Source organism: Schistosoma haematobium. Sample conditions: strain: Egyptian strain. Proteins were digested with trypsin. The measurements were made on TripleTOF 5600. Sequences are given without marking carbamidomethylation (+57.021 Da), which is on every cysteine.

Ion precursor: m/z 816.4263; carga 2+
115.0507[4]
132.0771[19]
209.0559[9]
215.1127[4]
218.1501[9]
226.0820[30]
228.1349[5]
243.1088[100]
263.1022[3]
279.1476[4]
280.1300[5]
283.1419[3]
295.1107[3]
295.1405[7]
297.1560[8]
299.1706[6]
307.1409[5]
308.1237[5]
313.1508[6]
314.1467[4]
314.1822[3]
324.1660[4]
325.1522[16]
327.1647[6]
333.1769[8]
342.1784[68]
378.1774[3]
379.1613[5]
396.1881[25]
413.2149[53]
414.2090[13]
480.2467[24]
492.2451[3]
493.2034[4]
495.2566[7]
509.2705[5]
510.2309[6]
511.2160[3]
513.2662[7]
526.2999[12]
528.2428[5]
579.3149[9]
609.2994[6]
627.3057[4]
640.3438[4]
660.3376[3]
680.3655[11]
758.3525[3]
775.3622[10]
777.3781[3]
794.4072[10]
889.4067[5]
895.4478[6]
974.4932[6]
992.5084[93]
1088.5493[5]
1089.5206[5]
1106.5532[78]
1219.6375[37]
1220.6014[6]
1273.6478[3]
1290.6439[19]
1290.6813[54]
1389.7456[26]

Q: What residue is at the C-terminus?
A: Lysine, i.e. K.

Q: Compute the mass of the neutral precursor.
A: 1630.838 Da, the result of (m/z minus 1.00728) times 2.

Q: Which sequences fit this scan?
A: NQVAINPTNTVFDAK - 99%

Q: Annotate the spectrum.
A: 243.1088 b2, 992.5084 y9, 1106.5532 y10, 342.1784 b3, 1290.6813 y12, 413.2149 b4, 1219.6375 y11, 226.0820 b2-NH3, 1389.7456 y13, 396.1881 b4-NH3, 480.2467 y4, 325.1522 b3-NH3, 526.2999 b5, 680.3655 y6, 794.4072 y7, 218.1501 y2, 579.3149 y5, 333.1769 y3, 295.1405 internal-NPT-H2O, 513.2662 internal-PTNTV, 974.4932 y9-H2O, 313.1508 internal-NPT, 299.1706 internal-QVA, 895.4478 y8, 228.1349 internal-QV, 1088.5493 y10-H2O, 1089.5206 y10-NH3, 509.2705 b5-NH3, 640.3438 b6, 324.1660 b3-H2O, 215.1127 a2, 777.3781 y7-NH3, 263.1022 internal-FD, 1273.6478 y12-NH3, 314.1822 a3, 660.3376 internal-PTNTVF